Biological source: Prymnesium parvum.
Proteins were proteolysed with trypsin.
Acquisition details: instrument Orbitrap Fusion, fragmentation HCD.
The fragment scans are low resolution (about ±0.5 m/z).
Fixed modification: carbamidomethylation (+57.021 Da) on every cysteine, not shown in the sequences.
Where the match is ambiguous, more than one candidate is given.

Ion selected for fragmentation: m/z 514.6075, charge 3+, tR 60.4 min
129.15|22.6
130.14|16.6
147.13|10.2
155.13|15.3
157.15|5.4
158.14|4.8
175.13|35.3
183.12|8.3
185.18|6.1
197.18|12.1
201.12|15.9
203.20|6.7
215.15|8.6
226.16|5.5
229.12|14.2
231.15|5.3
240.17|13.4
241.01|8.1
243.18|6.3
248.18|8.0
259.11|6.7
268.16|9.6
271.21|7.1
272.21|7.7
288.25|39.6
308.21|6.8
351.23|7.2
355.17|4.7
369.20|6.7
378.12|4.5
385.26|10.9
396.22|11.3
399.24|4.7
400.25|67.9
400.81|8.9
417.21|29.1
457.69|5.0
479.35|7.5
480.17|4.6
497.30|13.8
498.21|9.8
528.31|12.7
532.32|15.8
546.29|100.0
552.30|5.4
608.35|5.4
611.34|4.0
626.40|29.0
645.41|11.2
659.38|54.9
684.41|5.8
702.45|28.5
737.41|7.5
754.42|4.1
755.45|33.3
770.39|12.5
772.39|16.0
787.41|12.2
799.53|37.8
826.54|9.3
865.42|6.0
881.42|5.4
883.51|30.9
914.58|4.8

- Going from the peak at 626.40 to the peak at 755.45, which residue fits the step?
  The residue matching the gap of 129.05 is glutamate (E), residue mass 129.04.

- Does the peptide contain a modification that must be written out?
  Modifications to report: none.

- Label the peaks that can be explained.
  y1	175.13
y2	288.25
y3	417.21
y4	546.29
y5	659.38
y6	787.41
b2	226.16
b4	396.22
b5	497.30
b6	626.40
b7	755.45
b8	883.51
b12^2+	684.41
y1-18	157.15
y2-17	271.21
y3-18	399.24
y3-17	400.25
y4-18	528.31
y6-17	770.39
y6-18^2+	385.26
b5-18	479.35
b6-18	608.35
b7-18	737.41
b7-18^2+	369.20
b8-18	865.42

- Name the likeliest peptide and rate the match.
  KPGLTEEQIEEIR 99%

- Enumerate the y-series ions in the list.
  y1, y2, y3, y4, y5 and y6.

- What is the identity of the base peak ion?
  m/z 546.29 is due to y4, that is, the last 4 residues (EEIR), charge 1+.

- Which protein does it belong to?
  EF-hand domain-containing protein (AB1Y20_020399, A0AB34JUZ8), residues 44 to 56.